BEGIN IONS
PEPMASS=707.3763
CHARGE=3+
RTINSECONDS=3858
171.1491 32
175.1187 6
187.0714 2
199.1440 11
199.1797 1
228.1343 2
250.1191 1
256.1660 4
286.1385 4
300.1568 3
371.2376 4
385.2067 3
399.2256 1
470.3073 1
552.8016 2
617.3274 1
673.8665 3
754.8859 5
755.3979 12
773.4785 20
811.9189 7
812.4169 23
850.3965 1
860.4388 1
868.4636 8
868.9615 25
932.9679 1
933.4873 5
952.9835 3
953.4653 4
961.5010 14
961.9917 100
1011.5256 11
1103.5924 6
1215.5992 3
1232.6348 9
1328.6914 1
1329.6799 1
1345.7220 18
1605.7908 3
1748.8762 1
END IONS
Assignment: VVGELNYIETNDFRVPVR (0.99)
Formula: C95H150N26O29; Backbone bonds with an ion: 12 of 17; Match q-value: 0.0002; Stretches of unproven order: I8-E9, T10-N11, F13-R14, P16-V17
Matched peaks: 171.1491: a(2), 773.4785: y(6), 1345.7220: y(11), 961.5010: y(16)²⁺, 199.1440: b(2), 1232.6348: b(11), 868.4636: y(14)²⁺, 811.9189: y(13)²⁺, 1103.5924: y(9), 175.1187: y(1), 754.8859: y(12)²⁺, 371.2376: y(3), 286.1385: internal-VGE, 256.1660: b(3), 1605.7908: y(13)-NH3, 952.9835: y(16)-NH3²⁺, 300.1568: internal-GEL, 1215.5992: b(11)-NH3, 385.2067: b(4), 187.0714: internal-GE, 228.1343: internal-LN, 470.3073: y(4), 932.9679: y(15)²⁺, 399.2256: internal-VGEL, 1328.6914: y(11)-NH3

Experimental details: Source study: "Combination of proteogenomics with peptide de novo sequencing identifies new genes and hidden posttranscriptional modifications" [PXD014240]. Sample species: Sordaria macrospora. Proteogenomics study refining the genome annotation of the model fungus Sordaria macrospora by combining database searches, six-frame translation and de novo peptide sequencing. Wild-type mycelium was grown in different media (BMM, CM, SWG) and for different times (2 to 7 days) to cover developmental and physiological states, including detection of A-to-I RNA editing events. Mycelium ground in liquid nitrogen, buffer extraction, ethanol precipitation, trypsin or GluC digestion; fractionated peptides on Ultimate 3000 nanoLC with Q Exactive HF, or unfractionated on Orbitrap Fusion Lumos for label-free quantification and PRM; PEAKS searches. Experimental condition: strain: R19027 (wild type); genotype: wild type; genome: PRJNA391581; material: mycelium; time: 7 days; medium: BMM liquid medium; method: trypsin digestion, pH 8. Proteins were proteolysed with trypsin.